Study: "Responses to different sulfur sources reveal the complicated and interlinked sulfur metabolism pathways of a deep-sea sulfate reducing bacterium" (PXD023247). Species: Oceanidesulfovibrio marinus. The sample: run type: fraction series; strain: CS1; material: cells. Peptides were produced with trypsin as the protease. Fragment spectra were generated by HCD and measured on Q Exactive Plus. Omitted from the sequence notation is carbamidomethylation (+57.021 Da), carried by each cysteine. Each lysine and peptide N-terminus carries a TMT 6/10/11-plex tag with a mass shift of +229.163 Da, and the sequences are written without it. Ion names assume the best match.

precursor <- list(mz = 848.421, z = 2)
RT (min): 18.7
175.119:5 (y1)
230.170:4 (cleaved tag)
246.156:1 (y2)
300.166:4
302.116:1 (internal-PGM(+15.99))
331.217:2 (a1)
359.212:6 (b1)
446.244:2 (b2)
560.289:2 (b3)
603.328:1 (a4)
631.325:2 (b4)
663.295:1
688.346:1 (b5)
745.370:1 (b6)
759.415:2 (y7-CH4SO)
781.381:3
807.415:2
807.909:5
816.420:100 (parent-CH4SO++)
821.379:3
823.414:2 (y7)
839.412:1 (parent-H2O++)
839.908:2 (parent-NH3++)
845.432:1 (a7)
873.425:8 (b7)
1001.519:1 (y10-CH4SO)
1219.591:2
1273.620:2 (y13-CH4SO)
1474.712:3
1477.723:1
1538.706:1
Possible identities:
1) ESNAGGQPGM(+15.99)YLAR	secure, 98%
Mods: oxidation on M10
Molecular formula: C68[13C]4H115N20[15N]O24S
Share of listed intensity explained: 86%
Bond coverage: 9 of 13
Protein match: Aldehyde ferredoxin oxidoreductase (DQK91_14670, A0A6P1ZDK1)
Observed mass: 1694.827 Da
Residues the ladder does not order: P8-L12